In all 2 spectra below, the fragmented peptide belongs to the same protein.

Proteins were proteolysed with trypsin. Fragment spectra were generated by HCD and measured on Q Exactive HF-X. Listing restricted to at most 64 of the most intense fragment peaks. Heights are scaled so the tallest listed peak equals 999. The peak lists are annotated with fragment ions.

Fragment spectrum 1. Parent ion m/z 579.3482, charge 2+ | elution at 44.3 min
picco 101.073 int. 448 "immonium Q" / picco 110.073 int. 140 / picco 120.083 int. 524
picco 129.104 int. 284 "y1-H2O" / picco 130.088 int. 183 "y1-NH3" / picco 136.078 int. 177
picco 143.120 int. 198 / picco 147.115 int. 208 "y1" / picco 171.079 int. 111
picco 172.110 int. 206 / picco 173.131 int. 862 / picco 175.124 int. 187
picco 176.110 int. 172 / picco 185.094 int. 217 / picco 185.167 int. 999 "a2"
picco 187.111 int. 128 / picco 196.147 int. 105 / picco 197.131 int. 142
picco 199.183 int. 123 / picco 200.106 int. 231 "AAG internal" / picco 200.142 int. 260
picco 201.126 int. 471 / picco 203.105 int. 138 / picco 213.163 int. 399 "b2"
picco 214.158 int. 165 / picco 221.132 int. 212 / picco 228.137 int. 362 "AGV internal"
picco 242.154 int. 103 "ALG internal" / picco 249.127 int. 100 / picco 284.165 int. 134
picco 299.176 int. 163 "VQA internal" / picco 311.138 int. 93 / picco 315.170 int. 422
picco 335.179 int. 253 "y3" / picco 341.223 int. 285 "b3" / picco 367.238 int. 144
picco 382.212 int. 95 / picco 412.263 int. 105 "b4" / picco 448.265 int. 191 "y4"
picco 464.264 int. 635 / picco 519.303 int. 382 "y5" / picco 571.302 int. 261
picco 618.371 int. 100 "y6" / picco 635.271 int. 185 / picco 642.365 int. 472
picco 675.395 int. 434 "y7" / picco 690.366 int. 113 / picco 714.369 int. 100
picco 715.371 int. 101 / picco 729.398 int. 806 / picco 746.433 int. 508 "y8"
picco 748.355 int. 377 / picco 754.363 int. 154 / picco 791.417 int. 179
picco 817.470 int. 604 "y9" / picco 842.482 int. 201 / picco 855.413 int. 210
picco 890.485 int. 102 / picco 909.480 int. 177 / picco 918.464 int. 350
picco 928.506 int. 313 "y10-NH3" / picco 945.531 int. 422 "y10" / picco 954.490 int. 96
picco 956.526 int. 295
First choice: IVQAAGVALGMK
Conf.: confident, 99%
Not ruled out: nothing close

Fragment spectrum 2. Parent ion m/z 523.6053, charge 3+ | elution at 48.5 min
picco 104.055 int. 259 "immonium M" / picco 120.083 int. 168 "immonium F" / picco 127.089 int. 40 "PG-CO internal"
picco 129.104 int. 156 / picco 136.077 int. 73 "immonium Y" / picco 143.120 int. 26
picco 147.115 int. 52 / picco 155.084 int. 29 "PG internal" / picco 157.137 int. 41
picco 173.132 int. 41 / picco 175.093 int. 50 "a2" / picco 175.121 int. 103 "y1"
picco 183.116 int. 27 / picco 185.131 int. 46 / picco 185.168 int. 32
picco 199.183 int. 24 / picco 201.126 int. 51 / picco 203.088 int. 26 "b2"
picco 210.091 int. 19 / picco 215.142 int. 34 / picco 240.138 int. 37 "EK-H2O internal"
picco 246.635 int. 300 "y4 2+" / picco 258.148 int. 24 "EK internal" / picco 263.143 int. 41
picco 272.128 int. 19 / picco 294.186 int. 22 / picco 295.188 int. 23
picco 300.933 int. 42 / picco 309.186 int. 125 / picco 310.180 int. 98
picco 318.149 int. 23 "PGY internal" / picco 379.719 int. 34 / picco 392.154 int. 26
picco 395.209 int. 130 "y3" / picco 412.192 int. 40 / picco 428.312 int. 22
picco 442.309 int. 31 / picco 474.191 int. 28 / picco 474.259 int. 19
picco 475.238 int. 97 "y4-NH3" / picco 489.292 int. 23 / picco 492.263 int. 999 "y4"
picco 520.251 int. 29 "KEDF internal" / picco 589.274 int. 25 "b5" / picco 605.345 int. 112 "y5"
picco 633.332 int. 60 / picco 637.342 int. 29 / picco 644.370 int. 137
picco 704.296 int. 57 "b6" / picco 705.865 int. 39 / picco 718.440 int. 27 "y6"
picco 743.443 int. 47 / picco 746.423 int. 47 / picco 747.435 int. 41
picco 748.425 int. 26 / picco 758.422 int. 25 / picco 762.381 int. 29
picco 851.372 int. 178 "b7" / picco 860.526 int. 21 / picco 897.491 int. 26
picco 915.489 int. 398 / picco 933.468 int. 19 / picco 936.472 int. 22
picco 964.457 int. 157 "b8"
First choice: AMEKEDFLLPGYR
Conf.: confident, 99%
Not ruled out: nothing close

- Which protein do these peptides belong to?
  Pyruvate dehydrogenase E1 component subunit alpha (pdhA, A0AAW9K911, Carnobacterium maltaromaticum).

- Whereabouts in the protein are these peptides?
  AMEKEDFLLPGYR (93-105), IVQAAGVALGMK (150-161).

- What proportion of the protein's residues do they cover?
  Covered: 25 of 370 residues = 7%.